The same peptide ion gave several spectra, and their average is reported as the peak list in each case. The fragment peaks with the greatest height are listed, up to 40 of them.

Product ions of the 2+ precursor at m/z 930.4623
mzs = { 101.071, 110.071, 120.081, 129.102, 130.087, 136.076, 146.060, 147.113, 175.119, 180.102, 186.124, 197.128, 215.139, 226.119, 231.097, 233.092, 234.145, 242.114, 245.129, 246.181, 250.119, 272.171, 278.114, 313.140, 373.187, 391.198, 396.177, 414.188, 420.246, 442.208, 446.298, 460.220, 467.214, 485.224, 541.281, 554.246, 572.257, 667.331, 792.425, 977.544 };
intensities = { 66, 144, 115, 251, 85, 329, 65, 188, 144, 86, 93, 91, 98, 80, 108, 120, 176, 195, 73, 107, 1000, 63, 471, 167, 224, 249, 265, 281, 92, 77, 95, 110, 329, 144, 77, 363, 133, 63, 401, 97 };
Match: NYLTEFDGKPFQSVSK
Est. probability: 90%
Runners-up: none
PTMs: none
Calculated monoisotopic mass: 1858.9101 Da
Cleavages seen: 7 of 15
Protein: Chaperone protein HtpG (htpG, P0A6Z3)
Species: Escherichia coli
Residues whose order the peaks leave open: N1-Y2, T4-D7, G8-K9, P10-Q12, S13-V14
What each peak is:
mz,ion
250.119,a2
278.114,b2
792.425,y7
136.076,immonium Y
129.102,y1-H2O
391.198,b3
373.187,b3-H2O
147.113,y1
234.145,y2
120.081,immonium F
460.220,PFQS internal
231.097,TE internal
215.139,LT internal
977.544,y9
186.124,GK internal
420.246,y4
197.128,LT-H2O internal
130.087,y1-NH3
245.129,PF internal
101.071,immonium Q

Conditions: Origin (species): Escherichia coli. The data were collected using HCD fragmentation.